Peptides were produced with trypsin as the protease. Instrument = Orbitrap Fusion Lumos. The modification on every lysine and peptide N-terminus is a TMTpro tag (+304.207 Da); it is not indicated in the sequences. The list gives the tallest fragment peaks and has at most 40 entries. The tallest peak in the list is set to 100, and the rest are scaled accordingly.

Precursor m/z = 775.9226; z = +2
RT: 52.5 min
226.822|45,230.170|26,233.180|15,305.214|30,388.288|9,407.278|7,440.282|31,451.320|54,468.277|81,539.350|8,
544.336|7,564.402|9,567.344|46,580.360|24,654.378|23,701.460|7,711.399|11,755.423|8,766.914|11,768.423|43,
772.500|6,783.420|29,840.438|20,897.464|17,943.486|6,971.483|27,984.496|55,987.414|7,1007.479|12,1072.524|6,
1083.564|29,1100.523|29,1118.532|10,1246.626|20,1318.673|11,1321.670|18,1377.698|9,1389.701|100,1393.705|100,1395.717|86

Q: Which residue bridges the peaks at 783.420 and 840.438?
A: Delta = 57.018; match: glycine (G) (residue mass 57.021).

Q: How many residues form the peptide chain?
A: It contains 8 residues.

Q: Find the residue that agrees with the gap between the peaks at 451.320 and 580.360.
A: The match is glutamate (E): gap 129.040, residue mass 129.043.

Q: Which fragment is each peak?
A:
  451.320 y1
  580.360 y2
  711.399 y3
  768.423 y4
  897.464 y5
  984.496 y6
  1083.564 y7
  468.277 b1
  567.344 b2
  654.378 b3
  783.420 b4
  840.438 b5
  971.483 b6
  1100.523 b7
  440.282 a1
  539.350 a2
  755.423 a4
  943.486 a6
  1072.524 a7
  766.914 prec-H2O 2+
  305.214 intact tag

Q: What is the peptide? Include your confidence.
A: YVSEGMEK - 99%

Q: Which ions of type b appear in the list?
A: b1, b2, b3, b4, b5, b6 and b7.

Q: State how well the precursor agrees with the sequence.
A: Using the theoretical m/z of 775.9226, one obtains an error of -0.1 ppm.

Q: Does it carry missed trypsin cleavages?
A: Missed sites: 0.